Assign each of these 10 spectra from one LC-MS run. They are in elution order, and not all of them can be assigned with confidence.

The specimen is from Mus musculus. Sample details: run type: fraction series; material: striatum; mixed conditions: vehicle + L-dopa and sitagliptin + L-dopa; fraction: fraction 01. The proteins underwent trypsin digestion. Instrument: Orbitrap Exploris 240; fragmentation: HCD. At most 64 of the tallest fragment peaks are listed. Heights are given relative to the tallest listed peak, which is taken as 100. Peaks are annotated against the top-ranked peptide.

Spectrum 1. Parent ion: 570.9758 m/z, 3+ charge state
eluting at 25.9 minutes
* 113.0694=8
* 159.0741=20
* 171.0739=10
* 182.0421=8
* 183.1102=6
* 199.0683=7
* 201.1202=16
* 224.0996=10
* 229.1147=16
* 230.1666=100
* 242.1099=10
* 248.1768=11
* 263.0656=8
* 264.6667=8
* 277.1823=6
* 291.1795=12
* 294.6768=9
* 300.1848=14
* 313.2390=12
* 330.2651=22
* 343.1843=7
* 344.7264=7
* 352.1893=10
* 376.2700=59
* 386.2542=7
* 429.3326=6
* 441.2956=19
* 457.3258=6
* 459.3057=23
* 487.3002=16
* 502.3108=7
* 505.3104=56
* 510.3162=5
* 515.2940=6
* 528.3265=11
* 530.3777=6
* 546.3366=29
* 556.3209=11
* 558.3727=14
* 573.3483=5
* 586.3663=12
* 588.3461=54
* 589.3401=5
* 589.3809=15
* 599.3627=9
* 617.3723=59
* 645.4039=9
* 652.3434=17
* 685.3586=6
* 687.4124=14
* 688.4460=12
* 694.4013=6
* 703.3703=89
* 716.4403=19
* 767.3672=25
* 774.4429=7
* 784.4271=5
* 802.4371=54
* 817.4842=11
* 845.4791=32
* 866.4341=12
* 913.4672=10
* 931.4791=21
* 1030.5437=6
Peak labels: 376.2700 y1; 505.3104 y2; 652.3434 y3; 767.3672 y4; 866.4341 y5; 159.0741 b2; 617.3723 b4; 716.4403 b5; 845.4791 b6; 487.3002 y2-H2O; 588.3461 y3-CH4SO; 703.3703 y4-CH4SO; 802.4371 y5-CH4SO; 931.4791 y6-CH4SO; 1030.5437 y7-CH4SO; 242.1099 b3-H2O; 599.3627 b4-H2O; 300.1848 b4-H2O^2; 589.3809 a4; 688.4460 a5; 817.4842 a6; 528.3265 internal STK[TMT6plex]-H2O; 546.3366 internal STK[TMT6plex]; 558.3727 internal TK[TMT6plex]V; 586.3663 internal K[TMT6plex]VE; 645.4039 internal STK[TMT6plex]V; 687.4124 internal TK[TMT6plex]VE; 230.1666 whole tag
Match: ASTK[TMT6plex]VEVDM[Oxidation]EK[TMT6plex] (99%)
Modifications: a TMT 6/10/11-plex tag on K4, oxidation on M9 and a TMT 6/10/11-plex tag on K11; Cleavages seen: 8 of 10; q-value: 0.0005; Protein: Vesicle-fusing ATPase (Nsf, P46460)

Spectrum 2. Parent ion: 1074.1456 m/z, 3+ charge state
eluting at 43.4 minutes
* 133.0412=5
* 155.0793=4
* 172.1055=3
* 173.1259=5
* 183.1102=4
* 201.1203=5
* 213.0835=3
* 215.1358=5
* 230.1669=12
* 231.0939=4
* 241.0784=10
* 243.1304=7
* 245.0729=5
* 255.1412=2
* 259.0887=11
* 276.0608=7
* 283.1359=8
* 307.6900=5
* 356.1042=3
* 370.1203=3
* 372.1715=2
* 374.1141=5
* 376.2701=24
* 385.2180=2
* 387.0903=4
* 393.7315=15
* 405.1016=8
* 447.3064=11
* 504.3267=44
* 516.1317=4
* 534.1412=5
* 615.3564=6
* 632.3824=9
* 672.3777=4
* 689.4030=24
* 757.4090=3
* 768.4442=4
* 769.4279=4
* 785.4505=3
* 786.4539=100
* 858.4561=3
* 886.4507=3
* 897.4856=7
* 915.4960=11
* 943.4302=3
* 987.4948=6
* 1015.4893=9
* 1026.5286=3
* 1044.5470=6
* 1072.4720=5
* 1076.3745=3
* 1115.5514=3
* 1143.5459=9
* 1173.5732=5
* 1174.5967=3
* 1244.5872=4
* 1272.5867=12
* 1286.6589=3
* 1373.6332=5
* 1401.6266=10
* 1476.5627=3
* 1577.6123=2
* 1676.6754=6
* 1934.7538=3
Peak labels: 376.2701 y1; 447.3064 y2; 504.3267 y3; 632.3824 y4; 689.4030 y5; 786.4539 y6; 393.7315 y6^2; 915.4960 y7; 1173.5732 y9; 1286.6589 y10; 201.1203 b2; 757.4090 b7; 886.4507 b8; 1015.4893 b9; 1143.5459 b10; 1272.5867 b11; 1401.6266 b12; 1676.6754 b14; 1934.7538 b16; 615.3564 y4-NH3; 672.3777 y5-NH3; 769.4279 y6-NH3; 385.2180 y6-NH3^2; 897.4856 y7-H2O; 1026.5286 y8-H2O; 183.1102 b2-H2O; 173.1259 a2; 858.4561 a8; 987.4948 a9; 1115.5514 a10; 1244.5872 a11; 1373.6332 a12; 155.0793 internal PG; 213.0835 internal TE-H2O; 215.1358 internal TI; 231.0939 internal TE; 241.0784 internal EE-H2O; 243.1304 internal EL; 245.0729 internal DE; 259.0887 internal EE; 276.0608 internal C[Carbamidomethyl]D; 283.1359 internal PGQ; 356.1042 internal DEE-H2O; 372.1715 internal EEL; 374.1141 internal DEE; 387.0903 internal EC[Carbamidomethyl]D-H2O; 405.1016 internal EC[Carbamidomethyl]D; 534.1412 internal EEC[Carbamidomethyl]D; 133.0412 imm(C(cam)); 230.1669 whole tag
Match: VTEGTIREEQEEC[Carbamidomethyl]DEELEEEPGQGAK[TMT6plex] (99%)
Modifications: carbamidomethylation on C13 and a TMT 6/10/11-plex tag on K26; Cleavages seen: 17 of 25; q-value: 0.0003; Protein: Band 4.1-like protein 2 (Epb41l2, O70318)

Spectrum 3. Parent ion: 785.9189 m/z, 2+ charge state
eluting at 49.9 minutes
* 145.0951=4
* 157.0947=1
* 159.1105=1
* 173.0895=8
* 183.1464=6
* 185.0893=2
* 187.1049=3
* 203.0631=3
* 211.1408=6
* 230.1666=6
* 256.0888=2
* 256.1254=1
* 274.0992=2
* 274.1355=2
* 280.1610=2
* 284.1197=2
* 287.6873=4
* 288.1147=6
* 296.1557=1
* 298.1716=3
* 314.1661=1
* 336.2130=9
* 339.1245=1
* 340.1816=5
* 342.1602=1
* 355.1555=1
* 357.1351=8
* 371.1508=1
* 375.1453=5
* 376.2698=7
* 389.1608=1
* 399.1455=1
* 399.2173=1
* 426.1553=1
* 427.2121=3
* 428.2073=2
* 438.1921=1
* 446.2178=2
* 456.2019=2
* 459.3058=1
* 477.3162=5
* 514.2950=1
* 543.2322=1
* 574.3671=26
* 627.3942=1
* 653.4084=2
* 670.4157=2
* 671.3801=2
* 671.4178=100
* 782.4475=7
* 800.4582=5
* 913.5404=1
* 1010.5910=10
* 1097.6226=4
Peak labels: 376.2698 y1; 477.3162 y2; 574.3671 y3; 671.4178 y4; 800.4582 y5; 913.5404 y6; 1010.5910 y7; 1097.6226 y8; 173.0895 b2; 288.1147 b3; 375.1453 b4; 459.3058 y2-H2O; 653.4084 y4-H2O; 782.4475 y5-H2O; 357.1351 b4-H2O; 456.2019 b5-H2O; 543.2322 b6-H2O; 145.0951 a2; 157.0947 internal SP-CO; 159.1105 internal SV-CO; 183.1464 internal PL-CO; 185.0893 internal SP; 187.1049 internal SV; 203.0631 internal DS; 211.1408 internal PL; 256.0888 internal ADS-H2O; 256.1254 internal SVS-H2O; 274.0992 internal ADS; 274.1355 internal SVS; 280.1610 internal SPL-H2O; 296.1557 internal PPT; 298.1716 internal SPL; 340.1816 internal PLE; 389.1608 internal DSVS; 427.2121 internal SPLE; 230.1666 whole tag
Match: TADSVSPLEPPTK[TMT6plex] (99%)
Modifications: a TMT 6/10/11-plex tag on K13; Cleavages seen: 11 of 12; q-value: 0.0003; Protein: Synergin gamma (Synrg, Q5SV85)

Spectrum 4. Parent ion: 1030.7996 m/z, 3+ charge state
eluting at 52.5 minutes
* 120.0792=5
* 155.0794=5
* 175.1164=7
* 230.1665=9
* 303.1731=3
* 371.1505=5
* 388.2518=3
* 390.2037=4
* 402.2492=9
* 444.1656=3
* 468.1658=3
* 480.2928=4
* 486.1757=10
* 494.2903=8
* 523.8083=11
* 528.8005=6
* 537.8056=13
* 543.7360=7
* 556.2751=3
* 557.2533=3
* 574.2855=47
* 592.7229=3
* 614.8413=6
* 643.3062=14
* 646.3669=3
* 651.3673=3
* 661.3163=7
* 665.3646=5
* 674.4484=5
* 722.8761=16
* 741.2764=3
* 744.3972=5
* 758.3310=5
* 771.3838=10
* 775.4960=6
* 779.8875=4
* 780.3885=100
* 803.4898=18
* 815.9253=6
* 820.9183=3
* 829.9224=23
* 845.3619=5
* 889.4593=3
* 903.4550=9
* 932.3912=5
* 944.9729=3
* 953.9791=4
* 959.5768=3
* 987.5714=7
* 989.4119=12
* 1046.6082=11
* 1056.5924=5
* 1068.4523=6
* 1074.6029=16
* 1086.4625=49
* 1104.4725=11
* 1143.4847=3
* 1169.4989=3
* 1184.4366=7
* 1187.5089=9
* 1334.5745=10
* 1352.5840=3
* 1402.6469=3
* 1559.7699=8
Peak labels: 175.1164 y1; 303.1731 y2; 390.2037 y3; 574.2855 y5; 741.2764 y6; 1184.4366 y11; 592.7229 y11^2; 674.4484 b2; 803.4898 b3; 402.2492 b3^2; 987.5714 b5; 494.2903 b5^2; 1074.6029 b6; 537.8056 b6^2; 614.8413 b8^2; 665.3646 b9^2; 722.8761 b10^2; 1559.7699 b11; 780.3885 b11^2; 829.9224 b12^2; 903.4550 b13^2; 953.9791 b14^2; 556.2751 y5-H2O; 557.2533 y5-NH3; 643.3062 y6-H3PO4; 758.3310 y7-H3PO4; 845.3619 y8-H3PO4; 932.3912 y9-H3PO4; 989.4119 y10-H3PO4; 1086.4625 y11-H3PO4; 543.7360 y11-H3PO4^2; 1187.5089 y12-H3PO4; 1334.5745 y13-H3PO4; 1056.5924 b6-H2O; 528.8005 b6-H2O^2; 771.3838 b11-H2O^2; 820.9183 b12-H2O^2; 944.9729 b14-H2O^2; 775.4960 a3; 959.5768 a5; 1046.6082 a6; 155.0794 internal PG; 371.1505 internal PGTD; 444.1656 internal PGSSD; 486.1757 internal PGTDD; 120.0792 imm(F); 230.1665 whole tag
Match: [TMT6plex]-SK[TMT6plex]EPSSPGTDDVFTPGSSDS[Phospho]PSSQR (98%)
Modifications: a TMT 6/10/11-plex tag on the N-terminus, a TMT 6/10/11-plex tag on K2 and phosphorylation on S20; Cleavages seen: 16 of 24; Protein: Sodium/hydrogen exchanger 1 (Slc9a1, Q61165)

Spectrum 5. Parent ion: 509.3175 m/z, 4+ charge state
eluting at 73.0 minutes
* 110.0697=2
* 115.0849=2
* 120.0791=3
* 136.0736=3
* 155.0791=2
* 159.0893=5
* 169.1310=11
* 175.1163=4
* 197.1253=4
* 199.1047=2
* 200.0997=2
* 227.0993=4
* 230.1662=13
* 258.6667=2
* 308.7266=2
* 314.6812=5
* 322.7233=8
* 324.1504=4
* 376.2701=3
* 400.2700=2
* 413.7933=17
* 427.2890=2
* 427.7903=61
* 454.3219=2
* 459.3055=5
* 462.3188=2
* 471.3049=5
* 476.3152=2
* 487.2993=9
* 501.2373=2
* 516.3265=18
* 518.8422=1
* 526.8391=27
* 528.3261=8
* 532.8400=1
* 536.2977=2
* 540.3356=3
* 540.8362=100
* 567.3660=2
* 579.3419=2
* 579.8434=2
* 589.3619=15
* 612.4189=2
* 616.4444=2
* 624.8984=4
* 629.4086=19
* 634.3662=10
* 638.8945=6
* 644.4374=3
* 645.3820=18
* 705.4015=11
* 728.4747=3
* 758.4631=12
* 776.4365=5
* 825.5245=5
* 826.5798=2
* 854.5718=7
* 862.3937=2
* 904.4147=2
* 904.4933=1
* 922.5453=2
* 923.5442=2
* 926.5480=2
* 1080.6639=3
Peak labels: 376.2701 y1; 459.3055 y2; 645.3820 y3; 758.4631 y4; 644.4374 b2; 322.7233 b2^2; 854.5718 b4; 427.7903 b4^2; 476.3152 b5^2; 1080.6639 b6; 540.8362 b6^2; 589.3619 b7^2; 638.8945 b8^2; 314.6812 y3-NH3^2; 616.4444 a2; 826.5798 a4; 169.1310 internal PV-CO; 197.1253 internal PV; 199.1047 internal PE-CO; 227.0993 internal PE; 324.1504 internal PEP; 536.2977 internal PEPVL; 159.0893 imm(W); 230.1662 whole tag
Match: [TMT6plex]-GK[TMT6plex]PLPEPVLWT[Dehydrated]K[TMT6plex] (90%)
Modifications: a TMT 6/10/11-plex tag on the N-terminus, a TMT 6/10/11-plex tag on K2, dehydration on T11 and a TMT 6/10/11-plex tag on K12; Cleavages seen: 9 of 11; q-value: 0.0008; Protein: Cell adhesion molecule 2 (Cadm2, Q8BLQ9)

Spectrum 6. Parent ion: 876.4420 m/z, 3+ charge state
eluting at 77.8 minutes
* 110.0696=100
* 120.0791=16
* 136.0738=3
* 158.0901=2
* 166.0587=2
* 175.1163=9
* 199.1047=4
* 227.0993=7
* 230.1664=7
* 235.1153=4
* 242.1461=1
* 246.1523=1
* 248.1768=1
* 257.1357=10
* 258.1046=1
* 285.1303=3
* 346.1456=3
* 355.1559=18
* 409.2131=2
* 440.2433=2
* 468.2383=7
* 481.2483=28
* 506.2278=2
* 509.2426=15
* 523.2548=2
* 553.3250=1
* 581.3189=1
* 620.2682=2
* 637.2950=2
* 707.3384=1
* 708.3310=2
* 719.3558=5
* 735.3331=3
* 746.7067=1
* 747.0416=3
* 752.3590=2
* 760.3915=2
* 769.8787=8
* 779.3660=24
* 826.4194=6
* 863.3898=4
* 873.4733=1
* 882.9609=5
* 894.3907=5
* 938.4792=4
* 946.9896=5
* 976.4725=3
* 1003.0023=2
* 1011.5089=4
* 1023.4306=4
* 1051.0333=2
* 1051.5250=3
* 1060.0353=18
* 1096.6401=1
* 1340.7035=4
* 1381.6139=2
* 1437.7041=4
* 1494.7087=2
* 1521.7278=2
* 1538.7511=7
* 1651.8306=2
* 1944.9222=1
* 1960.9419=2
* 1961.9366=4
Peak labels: nothing assigned
Match: none found

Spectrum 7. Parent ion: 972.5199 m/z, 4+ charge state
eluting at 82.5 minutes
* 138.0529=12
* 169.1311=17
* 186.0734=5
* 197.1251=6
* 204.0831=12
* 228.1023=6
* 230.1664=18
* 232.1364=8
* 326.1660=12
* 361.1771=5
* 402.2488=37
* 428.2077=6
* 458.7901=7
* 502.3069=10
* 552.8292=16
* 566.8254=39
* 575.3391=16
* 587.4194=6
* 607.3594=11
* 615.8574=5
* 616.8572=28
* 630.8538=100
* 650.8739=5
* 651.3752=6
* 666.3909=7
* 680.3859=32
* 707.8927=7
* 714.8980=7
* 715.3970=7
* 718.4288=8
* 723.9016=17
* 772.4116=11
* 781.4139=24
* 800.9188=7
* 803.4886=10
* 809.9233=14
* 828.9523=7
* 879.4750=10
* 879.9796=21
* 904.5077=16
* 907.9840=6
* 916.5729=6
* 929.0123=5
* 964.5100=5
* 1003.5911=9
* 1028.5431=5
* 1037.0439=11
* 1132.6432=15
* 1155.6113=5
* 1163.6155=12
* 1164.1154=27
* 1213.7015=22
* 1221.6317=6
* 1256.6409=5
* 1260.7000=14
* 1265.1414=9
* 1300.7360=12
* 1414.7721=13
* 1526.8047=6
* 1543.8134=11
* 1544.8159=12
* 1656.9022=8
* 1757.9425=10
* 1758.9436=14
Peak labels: 232.1364 y2; 361.1771 y3; 718.4288 y4; 904.5077 y5; 1213.7015 y8; 607.3594 y8^2; 1300.7360 y9; 650.8739 y9^2; 1414.7721 y10; 707.8927 y10^2; 1543.8134 y11; 772.4116 y11^2; 1656.9022 y12; 828.9523 y12^2; 1757.9425 y13; 879.4750 y13^2; 929.0123 y14^2; 1037.0439 y16^2; 1163.6155 y19^2; 587.4194 b1; 803.4886 b3; 402.2488 b3^2; 916.5729 b4; 458.7901 b4^2; 502.3069 b5^2; 1132.6432 b6; 566.8254 b6^2; 1260.7000 b7; 630.8538 b7^2; 680.3859 b8^2; 723.9016 b9^2; 781.4139 b10^2; 809.9233 b11^2; 907.9840 b13^2; 1526.8047 y11-NH3; 714.8980 b9-H2O^2; 800.9188 b11-H2O^2; 169.1311 internal PV-CO; 197.1251 internal PV; 326.1660 internal PVE; 230.1664 whole tag; 651.3752 y9^2 iso1; 715.3970 b9-H2O^2 iso1; 1164.1154 y19^2 iso1; 1544.8159 y11 iso1; 1758.9436 y13 iso1
Match: [TMT6plex]-K[TMT6plex]TDLSEQVSN[Deamidated]GPVESVTLENSPLVWK[TMT6plex]EGR (90%)
Modifications: a TMT 6/10/11-plex tag on the N-terminus, a TMT 6/10/11-plex tag on K1, deamidation on N10 and a TMT 6/10/11-plex tag on K26; Cleavages seen: 22 of 28; Protein: Striatin-4 (Strn4, P58404)

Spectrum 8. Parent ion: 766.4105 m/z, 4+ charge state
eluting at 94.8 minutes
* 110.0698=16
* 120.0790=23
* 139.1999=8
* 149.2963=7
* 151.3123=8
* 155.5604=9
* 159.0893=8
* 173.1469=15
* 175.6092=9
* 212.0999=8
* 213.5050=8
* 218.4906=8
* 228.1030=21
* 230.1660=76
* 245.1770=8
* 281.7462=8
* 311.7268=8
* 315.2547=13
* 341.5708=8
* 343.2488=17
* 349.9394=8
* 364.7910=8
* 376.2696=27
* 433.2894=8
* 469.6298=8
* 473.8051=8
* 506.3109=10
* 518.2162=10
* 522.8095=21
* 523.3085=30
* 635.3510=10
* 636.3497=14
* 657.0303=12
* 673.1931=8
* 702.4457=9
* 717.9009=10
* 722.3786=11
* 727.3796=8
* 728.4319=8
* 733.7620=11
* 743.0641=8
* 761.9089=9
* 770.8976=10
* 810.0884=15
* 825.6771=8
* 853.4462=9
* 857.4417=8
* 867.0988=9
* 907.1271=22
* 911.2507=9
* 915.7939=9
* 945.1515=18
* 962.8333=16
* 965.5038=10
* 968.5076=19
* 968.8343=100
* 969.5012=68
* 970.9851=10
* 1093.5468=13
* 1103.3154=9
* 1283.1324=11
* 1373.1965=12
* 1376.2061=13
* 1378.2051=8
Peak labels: 376.2696 y1; 636.3497 y3; 727.3796 y8^2; 770.8976 y9^2; 657.0303 y11^3; 743.0641 y13^3; 907.1271 y17^3; 343.2488 b1; 506.3109 b2; 635.3510 b3; 722.3786 b4; 1093.5468 b7; 315.2547 a1; 761.9089 precursor-NH3^4; 230.1660 whole tag
Match: [TMT6plex]-IYESIEEAK[TMT6plex]SEAMK[TMT6plex]EMEK[TMT6plex] selected as M+1 (99%)
Modifications: a TMT 6/10/11-plex tag on the N-terminus, a TMT 6/10/11-plex tag on K9, a TMT 6/10/11-plex tag on K14 and a TMT 6/10/11-plex tag on K18; Cleavages seen: 10 of 17; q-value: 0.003; Protein: Rho-associated protein kinase 2 (Rock2, P70336)

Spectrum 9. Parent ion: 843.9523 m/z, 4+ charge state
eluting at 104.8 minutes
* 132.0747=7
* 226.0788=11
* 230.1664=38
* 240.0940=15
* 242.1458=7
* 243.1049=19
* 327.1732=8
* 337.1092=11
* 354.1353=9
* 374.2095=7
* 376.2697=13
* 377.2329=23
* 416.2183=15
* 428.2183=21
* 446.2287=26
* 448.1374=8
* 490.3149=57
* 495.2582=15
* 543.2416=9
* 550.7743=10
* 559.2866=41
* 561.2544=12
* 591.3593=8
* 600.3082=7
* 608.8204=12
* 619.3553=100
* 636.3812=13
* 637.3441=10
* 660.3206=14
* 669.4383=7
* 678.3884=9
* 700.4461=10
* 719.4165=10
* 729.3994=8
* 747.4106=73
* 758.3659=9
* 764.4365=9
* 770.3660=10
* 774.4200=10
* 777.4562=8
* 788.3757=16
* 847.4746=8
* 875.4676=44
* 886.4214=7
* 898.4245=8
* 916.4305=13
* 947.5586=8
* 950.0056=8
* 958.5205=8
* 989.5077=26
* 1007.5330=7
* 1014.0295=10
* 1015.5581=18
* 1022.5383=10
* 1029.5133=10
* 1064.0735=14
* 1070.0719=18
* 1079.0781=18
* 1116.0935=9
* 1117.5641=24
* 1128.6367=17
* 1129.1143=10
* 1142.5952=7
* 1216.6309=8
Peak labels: 446.2287 y4; 561.2544 y5; 660.3206 y6; 788.3757 y7; 916.4305 y8; 1029.5133 y9; 1142.5952 y10; 1022.5383 y15^2; 1079.0781 y16^2; 377.2329 b1; 490.3149 b2; 619.3553 b3; 747.4106 b4; 875.4676 b5; 989.5077 b6; 1117.5641 b7; 1216.6309 b8; 1116.0935 b14^2; 327.1732 y3-H2O; 428.2183 y4-H2O; 543.2416 y5-H2O; 770.3660 y7-H2O; 898.4245 y8-H2O; 1014.0295 y15-NH3^2; 1070.0719 y16-H2O^2; 729.3994 b4-H2O; 591.3593 a3; 719.4165 a4; 847.4746 a5; 242.1458 internal LQ; 243.1049 internal QN; 700.4461 internal LQTK[TMT6plex]; 774.4200 internal TK[TMT6plex]WE; 230.1664 whole tag
Match: [TMT6plex]-FLEQQNQVLQTK[TMT6plex]WELLQQVDTS[Dehydrated]TR (35%) or [TMT6plex]-FLEQQNQVLQTK[TMT6plex]WELLQQVDTST[Dehydrated]R (30%) or [TMT6plex]-FLEQQNQVLQTK[TMT6plex]WELLQQVDT[Dehydrated]STR (20%)
Protein: Keratin, type II cytoskeletal 1 (KRT1, P04264)

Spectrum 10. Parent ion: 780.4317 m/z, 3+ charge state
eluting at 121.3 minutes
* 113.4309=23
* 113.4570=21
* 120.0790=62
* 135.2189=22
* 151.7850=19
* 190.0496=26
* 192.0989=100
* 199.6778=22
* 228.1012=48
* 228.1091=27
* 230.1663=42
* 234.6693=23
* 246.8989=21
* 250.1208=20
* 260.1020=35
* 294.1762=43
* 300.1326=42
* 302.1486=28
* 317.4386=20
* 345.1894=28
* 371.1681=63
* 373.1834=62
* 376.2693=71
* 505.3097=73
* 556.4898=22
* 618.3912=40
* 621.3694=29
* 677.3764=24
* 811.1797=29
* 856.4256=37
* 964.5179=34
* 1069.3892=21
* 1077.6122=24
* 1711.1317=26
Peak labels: 376.2693 y1; 505.3097 y2; 618.3912 y3; 964.5179 y6; 302.1486 b3; 373.1834 b4; 856.4256 b9; 677.3764 y10-NH3^2; 345.1894 a4; 260.1020 internal GMA; 294.1762 internal PPV; 300.1326 internal PAM; 371.1681 internal PAMA; 230.1663 whole tag
Match: IGMAIPAMAIPPVIMNTLEK[TMT6plex] (90%)
Modifications: a TMT 6/10/11-plex tag on K20; Cleavages seen: 7 of 19; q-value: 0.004; Protein: Sideroflexin-3 (Sfxn3, Q91V61)